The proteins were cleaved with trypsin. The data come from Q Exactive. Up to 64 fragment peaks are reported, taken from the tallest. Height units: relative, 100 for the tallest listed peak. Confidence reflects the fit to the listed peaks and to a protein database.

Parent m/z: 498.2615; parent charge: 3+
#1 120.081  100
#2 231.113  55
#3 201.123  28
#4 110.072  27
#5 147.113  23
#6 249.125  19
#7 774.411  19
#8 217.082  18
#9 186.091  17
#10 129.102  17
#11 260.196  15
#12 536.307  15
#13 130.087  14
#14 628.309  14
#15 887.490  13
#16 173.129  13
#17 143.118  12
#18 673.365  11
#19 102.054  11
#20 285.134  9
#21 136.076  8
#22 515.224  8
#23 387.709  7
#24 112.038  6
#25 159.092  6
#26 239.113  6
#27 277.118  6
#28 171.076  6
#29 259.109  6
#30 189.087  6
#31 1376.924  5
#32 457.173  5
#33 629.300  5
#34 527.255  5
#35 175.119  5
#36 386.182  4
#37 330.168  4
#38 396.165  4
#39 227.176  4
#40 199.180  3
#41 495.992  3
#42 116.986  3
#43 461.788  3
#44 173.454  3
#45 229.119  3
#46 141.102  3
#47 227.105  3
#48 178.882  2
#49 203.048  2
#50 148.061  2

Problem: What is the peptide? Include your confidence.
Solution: EFTDILTHFEIK
Conf.: high, 99%

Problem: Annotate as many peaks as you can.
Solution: 120.081 (F immonium), 201.123 (int DI-CO), 110.072 (H immonium), 147.113 (y1), 249.125 (a2), 774.411 (y6), 217.082 (int TD), 129.102 (y1-H2O), 260.196 (y2), 536.307 (y4), 130.087 (y1-NH3), 887.490 (y7), 673.365 (y5), 102.054 (a1), 285.134 (int HF), 515.224 (int THFE), 387.709 (y6²⁺), 239.113 (int TH), 277.118 (b2), 259.109 (b2-H2O), 189.087 (int TD-CO), 527.255 (int HFEI), 386.182 (int THF), 330.168 (int TDI), 227.176 (int IL), 199.180 (int IL-CO), 229.119 (int DI)

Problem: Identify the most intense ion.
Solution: At m/z 120.081 the ion is F immonium, which denotes the immonium ion of phenylalanine.

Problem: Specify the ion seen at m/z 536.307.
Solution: Identity of m/z 536.307: y4 - the last 4 residues (FEIK), charge 1+.

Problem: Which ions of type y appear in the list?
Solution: y1, y2, y4, y5, y6 and y7.

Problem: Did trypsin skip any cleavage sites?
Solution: No, none.